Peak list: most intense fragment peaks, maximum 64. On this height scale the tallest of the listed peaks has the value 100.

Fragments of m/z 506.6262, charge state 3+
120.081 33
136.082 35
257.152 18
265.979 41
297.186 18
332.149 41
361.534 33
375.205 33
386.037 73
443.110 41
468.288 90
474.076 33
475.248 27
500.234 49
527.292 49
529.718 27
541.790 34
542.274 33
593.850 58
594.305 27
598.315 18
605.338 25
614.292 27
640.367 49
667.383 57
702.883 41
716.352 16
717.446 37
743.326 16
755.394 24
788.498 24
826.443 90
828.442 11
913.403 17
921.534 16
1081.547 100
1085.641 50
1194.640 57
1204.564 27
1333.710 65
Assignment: LAM(ox)TPSLALKDTLK [0.90]
Precursor error: +2.2 ppm | Bond coverage: 6 of 13 | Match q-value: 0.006 | Stretches of unproven order: P5-L7, L9-K14
Assigned peaks:
- 593.850: y11(2+)
- 667.383: y12(2+)
- 702.883: y13(2+)
- 717.446: y6
- 788.498: y7
- 1085.641: y10
- 1333.710: y12

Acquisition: Organism: Fasciola hepatica. The study characterises the protein cargo of extracellular vesicles released in vitro by adult Fasciola hepatica and isolated by a gravity flow dialysis method, comparing it with vesicles from differential centrifugation, and tests their immunomodulatory effects on murine dendritic cells. The deposited data are a shotgun proteomics identification of the gravity-flow vesicles. Cleavage enzyme: trypsin.